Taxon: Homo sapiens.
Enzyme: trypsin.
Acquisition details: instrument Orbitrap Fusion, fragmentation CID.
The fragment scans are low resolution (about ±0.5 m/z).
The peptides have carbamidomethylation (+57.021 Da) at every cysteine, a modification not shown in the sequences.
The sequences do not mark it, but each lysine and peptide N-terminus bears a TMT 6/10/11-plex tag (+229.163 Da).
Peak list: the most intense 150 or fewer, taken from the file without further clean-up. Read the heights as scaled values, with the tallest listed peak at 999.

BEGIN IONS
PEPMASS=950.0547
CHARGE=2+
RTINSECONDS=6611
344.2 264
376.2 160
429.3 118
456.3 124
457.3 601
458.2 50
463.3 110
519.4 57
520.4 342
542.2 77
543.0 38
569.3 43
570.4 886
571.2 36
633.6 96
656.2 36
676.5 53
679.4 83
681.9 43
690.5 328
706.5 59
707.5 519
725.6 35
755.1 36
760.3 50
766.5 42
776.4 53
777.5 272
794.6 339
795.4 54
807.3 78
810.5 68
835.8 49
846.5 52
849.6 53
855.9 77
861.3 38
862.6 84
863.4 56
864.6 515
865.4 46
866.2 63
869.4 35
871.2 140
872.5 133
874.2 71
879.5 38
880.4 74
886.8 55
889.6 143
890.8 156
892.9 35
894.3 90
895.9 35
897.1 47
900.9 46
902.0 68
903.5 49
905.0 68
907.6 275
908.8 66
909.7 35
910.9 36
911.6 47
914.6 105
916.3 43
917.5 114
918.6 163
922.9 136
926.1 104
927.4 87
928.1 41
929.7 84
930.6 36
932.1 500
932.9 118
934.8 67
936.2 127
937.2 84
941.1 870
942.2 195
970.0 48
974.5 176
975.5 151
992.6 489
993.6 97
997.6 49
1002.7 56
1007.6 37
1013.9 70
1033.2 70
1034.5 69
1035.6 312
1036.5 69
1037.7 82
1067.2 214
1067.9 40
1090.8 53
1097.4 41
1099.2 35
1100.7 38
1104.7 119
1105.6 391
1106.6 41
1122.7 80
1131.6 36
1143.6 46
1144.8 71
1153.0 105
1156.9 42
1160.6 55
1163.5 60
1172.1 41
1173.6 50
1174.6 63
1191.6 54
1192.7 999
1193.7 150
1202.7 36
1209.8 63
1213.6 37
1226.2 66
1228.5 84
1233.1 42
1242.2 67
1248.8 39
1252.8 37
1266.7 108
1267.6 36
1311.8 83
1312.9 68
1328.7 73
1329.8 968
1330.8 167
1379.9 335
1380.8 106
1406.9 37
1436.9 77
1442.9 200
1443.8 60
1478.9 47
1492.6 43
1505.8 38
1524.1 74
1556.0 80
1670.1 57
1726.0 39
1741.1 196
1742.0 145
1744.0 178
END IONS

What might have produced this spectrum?
  NLLHSLQSSGIGSK (confidence 99%)

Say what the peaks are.
m/z 1192.7: y10
m/z 1329.8: y11
m/z 570.4: b3
m/z 941.1: precursor-H2O^2+
m/z 457.3: b2
m/z 707.5: b4
m/z 864.6: y7
m/z 992.6: y8
m/z 1105.6: y9
m/z 520.4: y3
m/z 794.6: b5
m/z 1379.9: b11
m/z 690.5: y5
m/z 1035.6: b7
m/z 907.6: b6
m/z 777.5: y6
m/z 344.2: b1
m/z 1442.9: y12
m/z 974.5: y8-H2O
m/z 1330.8: y11 iso1
m/z 376.2: y1
m/z 1193.7: y10 iso1
m/z 889.6: b6-H2O
m/z 1104.7: b8-H2O
m/z 429.3: a2
m/z 463.3: y2
m/z 1266.7: b10
m/z 1380.8: b11 iso1
m/z 993.6: y8 iso1
m/z 679.4: a4
m/z 1311.8: y11-H2O
m/z 1556.0: y13
m/z 1122.7: b8
m/z 1436.9: b12
m/z 1036.5: b7 iso1
m/z 1312.9: y11-H2O iso1
m/z 1209.8: b9
m/z 1443.8: y12 iso1
m/z 795.4: b5 iso1
m/z 846.5: y7-H2O
m/z 458.2: b2 iso1
m/z 865.4: y7 iso1
m/z 766.5: a5
m/z 1106.6: y9 iso1
m/z 1248.8: b10-H2O
m/z 879.5: a6
m/z 1505.8: b13-H2O
m/z 1007.6: a7
m/z 1267.6: b10 iso1
m/z 571.2: b3 iso1